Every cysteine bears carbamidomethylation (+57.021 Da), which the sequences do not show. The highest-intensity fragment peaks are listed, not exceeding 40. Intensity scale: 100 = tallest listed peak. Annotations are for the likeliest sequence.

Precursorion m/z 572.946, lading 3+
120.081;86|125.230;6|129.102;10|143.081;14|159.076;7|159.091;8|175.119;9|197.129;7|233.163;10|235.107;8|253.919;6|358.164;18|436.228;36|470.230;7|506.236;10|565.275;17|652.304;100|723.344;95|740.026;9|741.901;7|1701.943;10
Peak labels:
- 652.304: y5
- 723.344: y6
- 120.081: imm. F
- 436.228: y3
- 358.164: int LED
- 565.275: y4
- 143.081: b2
- 506.236: b5-H2O
- 175.119: y1
- 235.107: int FS
- 159.076: int AS
Proposed peptides:
- AAFSFLEDIASEFNR (0.90)
Backbone bonds with an ion: 6 of 14; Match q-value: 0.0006; Measured neutral mass: 1715.816 Da; Order not fixed by the main ion series: F3-I9, F13-N14

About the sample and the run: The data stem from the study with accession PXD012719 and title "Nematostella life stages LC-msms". Species sampled: Nematostella vectensis. Protease for the digest: trypsin. Instrument of acquisition: Q Exactive. The software merged each recognised isotope cluster into one peak at charge 1.